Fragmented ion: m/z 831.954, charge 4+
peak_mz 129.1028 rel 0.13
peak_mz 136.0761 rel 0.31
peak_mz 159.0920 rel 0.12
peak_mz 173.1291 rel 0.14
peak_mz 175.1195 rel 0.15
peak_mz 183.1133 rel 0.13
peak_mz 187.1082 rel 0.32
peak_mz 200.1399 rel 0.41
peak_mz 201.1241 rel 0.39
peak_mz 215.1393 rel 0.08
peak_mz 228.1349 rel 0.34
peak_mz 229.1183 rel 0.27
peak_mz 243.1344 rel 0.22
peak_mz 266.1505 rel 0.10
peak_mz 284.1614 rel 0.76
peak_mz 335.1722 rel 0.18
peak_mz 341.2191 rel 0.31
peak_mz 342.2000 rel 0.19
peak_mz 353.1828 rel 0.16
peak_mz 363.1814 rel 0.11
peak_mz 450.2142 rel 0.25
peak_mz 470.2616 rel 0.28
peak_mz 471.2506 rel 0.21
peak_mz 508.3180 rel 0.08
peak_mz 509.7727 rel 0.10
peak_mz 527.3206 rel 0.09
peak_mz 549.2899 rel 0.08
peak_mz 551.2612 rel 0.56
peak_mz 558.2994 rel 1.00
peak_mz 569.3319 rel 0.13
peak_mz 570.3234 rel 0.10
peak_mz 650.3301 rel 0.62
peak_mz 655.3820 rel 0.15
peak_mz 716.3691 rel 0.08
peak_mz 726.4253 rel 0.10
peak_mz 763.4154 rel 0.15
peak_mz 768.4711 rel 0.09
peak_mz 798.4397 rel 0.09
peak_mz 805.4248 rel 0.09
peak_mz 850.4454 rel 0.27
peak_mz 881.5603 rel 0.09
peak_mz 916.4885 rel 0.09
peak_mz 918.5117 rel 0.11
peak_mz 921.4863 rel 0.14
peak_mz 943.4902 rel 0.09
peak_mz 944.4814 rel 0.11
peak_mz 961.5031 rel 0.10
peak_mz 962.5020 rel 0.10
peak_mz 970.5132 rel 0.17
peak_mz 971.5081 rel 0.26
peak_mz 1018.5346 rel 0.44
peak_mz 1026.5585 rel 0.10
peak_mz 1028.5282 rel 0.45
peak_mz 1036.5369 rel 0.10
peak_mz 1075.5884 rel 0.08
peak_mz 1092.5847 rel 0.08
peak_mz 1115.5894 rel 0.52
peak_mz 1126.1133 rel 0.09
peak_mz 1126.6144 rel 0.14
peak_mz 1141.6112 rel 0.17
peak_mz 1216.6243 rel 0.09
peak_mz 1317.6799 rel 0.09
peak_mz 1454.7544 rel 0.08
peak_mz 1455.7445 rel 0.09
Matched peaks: 175.1195 [y1]; 363.1814 [y3]; 450.2142 [y4]; 551.2612 [y5]; 650.3301 [y6]; 763.4154 [y7]; 850.4454 [y8]; 921.4863 [y9]; 1018.5346 [y10]; 509.7727 [y10++]; 1115.5894 [y11]; 558.2994 [y11++]; 1317.6799 [y13]; 1454.7544 [y14]; 1126.1133 [y21++]; 228.1349 [b2]; 341.2191 [b3]; 470.2616 [b4]; 569.3319 [b5]; 798.4397 [b7]; 961.5031 [b8]; 549.2899 [y11-H2O++]; 943.4902 [b8-H2O]; 944.4814 [b8-NH3]; 200.1399 [a2]; 173.1291 [int IS-CO]; 183.1133 [int IS-H2O]; 201.1241 [int IS]; 215.1393 [int LE-CO]; 229.1183 [int EV]; 243.1344 [int LE]; 266.1505 [int PPA]; 353.1828 [int PPAS]; 136.0761 [Y immonium]; 962.5020 [b8 13C]; 1126.6144 [y21++ 13C]
Suggested sequence: NLLEVQTYISILQQ(deam)IIHTTPPASIVTSGMR 45% / NLLEVQTYISILQ(deam)QIIHTTPPASIVTSGMR 45%
The fragments leave the site open.
Protein match: Filensin (BFSP1, Q12934)
Residues: 179-208
Observed mass: 3323.787 Da

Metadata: The sample material stems from Homo sapiens. The proteins were cleaved with trypsin. Tandem mass spectra were obtained on Q Exactive by means of HCD fragmentation.